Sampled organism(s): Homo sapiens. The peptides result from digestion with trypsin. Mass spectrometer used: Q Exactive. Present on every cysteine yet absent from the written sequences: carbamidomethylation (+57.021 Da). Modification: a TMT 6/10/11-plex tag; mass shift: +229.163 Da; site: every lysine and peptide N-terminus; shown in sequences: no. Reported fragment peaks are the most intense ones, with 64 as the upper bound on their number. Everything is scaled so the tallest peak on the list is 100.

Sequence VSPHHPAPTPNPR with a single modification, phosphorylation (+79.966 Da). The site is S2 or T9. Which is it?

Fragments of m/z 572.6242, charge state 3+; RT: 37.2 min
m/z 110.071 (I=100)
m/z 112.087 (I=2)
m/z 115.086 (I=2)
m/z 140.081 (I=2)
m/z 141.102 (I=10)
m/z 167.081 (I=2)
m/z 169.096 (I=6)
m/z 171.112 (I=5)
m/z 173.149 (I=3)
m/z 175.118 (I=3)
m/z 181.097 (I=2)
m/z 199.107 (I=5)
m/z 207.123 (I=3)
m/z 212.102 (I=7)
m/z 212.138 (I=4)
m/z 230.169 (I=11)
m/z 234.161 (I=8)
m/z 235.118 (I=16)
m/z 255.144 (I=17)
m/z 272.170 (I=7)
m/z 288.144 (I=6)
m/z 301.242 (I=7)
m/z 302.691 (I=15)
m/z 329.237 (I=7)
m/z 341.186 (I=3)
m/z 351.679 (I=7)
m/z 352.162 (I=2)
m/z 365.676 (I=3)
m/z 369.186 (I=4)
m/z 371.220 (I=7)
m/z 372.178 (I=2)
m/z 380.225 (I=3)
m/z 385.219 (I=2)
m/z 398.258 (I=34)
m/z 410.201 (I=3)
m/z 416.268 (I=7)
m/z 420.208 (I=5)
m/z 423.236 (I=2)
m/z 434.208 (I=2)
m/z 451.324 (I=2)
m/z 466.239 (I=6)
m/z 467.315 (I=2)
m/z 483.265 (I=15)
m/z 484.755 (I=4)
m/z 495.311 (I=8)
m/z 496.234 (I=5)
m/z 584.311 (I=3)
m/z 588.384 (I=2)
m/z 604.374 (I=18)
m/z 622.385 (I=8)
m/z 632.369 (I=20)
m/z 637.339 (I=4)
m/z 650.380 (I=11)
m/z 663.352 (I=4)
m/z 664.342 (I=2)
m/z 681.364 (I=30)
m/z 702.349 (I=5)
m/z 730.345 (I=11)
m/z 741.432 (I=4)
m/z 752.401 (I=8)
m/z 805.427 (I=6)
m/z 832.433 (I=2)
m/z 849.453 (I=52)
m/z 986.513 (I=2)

The modification resides on S2; written in full, VS(+79.97)PHHPAPTPNPR. Agreement with y6+ at 681.364, b4+ at 730.345 and y8+ at 849.453 is found for S2 but not for T9.

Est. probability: 0.99
Fragment annotation:
110.071	immonium H
112.087	immonium R-NH3
141.102	PA-CO internal
169.096	PA internal
171.112	PT-CO internal
175.118	y1+
181.097	PT-H2O internal
199.107	PT internal
207.123	PH-CO internal
212.102	PN internal
230.169	intact tag
235.118	PH internal
255.144	y2-NH3+
272.170	y2+
301.242	a1+
329.237	b1+
341.186	y6++
365.676	b4++
369.186	y3-NH3+
372.178	PHH internal
385.219	b5-H3PO4++
398.258	b2-H3PO4+
410.201	PTPN internal
434.208	b5++
466.239	y4-NH3+
483.265	y4+
484.755	y9-H2O++
495.311	b3-H3PO4+
496.234	b2+
584.311	y5+
632.369	b4-H3PO4+
663.352	y6-H2O+
664.342	y6-NH3+
681.364	y6+
702.349	a4+
730.345	b4+
752.401	y7+
832.433	y8-NH3+
849.453	y8+
986.513	y9+